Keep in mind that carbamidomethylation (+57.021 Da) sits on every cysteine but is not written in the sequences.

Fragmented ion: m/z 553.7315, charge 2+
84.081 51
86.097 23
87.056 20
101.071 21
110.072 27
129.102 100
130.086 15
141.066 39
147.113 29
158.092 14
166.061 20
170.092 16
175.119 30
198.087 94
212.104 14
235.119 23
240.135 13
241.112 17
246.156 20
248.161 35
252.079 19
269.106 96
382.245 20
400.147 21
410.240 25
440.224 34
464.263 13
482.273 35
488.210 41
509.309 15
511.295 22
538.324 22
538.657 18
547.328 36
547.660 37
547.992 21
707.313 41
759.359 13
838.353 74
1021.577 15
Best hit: MHMTCAQ(+0.98)AR
Confidence: good, 95%
Other possibilities: none
Mods: deamidation on Q7; Formula: C42H71N15O14S3; Calculated monoisotopic mass: 1105.4467 Da; Precursor error: +1.6 ppm; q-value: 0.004; Residues whose order the peaks leave open: T4-Q7
Matched peaks: immonium H (110.072) | y1-NH3+ (158.092) | y1+ (175.119) | a2+ (241.112) | y2+ (246.156) | b2+ (269.106) | b3+ (400.147) | y8++ (488.210) | y6+ (707.313) | y7+ (838.353)

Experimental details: The digesting enzyme was trypsin. Mass spectrometer: Q Exactive. Fragmentation method: HCD.